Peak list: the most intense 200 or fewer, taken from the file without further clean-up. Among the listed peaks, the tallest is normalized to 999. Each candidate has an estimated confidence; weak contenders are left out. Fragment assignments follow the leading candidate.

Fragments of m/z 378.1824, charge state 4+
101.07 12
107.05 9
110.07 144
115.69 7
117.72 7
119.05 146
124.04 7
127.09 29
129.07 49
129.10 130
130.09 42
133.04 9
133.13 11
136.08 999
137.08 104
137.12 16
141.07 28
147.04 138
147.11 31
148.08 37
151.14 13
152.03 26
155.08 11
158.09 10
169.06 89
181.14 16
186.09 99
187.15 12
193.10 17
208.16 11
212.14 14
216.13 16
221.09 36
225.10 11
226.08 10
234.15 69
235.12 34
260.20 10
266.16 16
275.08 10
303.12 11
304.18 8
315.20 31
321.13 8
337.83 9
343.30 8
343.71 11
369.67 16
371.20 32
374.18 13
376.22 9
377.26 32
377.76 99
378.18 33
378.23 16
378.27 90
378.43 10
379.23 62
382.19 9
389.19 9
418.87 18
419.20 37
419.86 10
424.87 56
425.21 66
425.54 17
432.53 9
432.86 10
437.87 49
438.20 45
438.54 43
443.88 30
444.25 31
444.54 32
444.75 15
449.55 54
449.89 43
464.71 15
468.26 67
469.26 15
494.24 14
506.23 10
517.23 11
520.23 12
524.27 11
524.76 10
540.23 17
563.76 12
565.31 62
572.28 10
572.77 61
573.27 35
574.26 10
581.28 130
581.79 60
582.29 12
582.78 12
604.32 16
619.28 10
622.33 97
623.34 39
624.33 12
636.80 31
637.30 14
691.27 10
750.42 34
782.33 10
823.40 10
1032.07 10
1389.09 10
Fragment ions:
Imm-Y 136.08
Imm-H 110.07
y1-H2O 129.10
y10²⁺ 581.28
Imm-Y 13C 137.08
internal GQ 186.09
y6 622.33
y2 234.15
y4 468.26
y5 565.31
y10-NH3²⁺ 572.77
y10²⁺ 13C 581.79
y12³⁺ 449.55
y12³⁺ 13C 449.89
y1-NH3 130.09
y6 13C 623.34
internal PPHS 419.20
b2 221.09
y10-NH3²⁺ 13C 573.27
y7 750.42
internal PH 235.12
prec⁴⁺ 378.18
y3 371.20
y11-NH3²⁺ 636.80
y8²⁺ 444.25
y1 147.11
internal GP-CO 127.09
a2 193.10
internal NC(cam)HK 540.23
y6-H2O 604.32
y2-H2O 216.13
internal HK 266.16
y8²⁺ 13C 444.75
y4 13C 469.26
y11-NH3²⁺ 13C 637.30
Imm-Q 101.07
y10²⁺ 13C2 582.29
internal GP 155.08
y9²⁺ 524.27
internal HS 225.10
internal NC(cam) 275.08
internal GQ-CO 158.09
y9²⁺ 13C 524.76
y10-H2O²⁺ 572.28
prec⁴⁺ 13C 378.43
internal GPPH 389.19
Imm-C(cam) 133.04
Possible peptides: {"YGQNC(cam)HKGPPHSK": "high, 99%"}
Mods: carbamidomethylation on C5; Chemical formula: C64H96N22O19S; Mass error: +4.1 ppm; Protein: Protein phosphatase 1G (PPM1G, O15355); Neutral mass: 1508.700 Da

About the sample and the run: Species: Homo sapiens. Conditions of this sample: extract: whole proteome; method: triplex SILAC (light/medium/heavy), basic reversed-phase fractionation, Q Exactive; silac mix: light DMSO, medium lenalidomide 1 uM, heavy lenalidomide 10 uM; fraction: 12. Enzymatic digestion was performed using trypsin. Note that fragmentation was by HCD.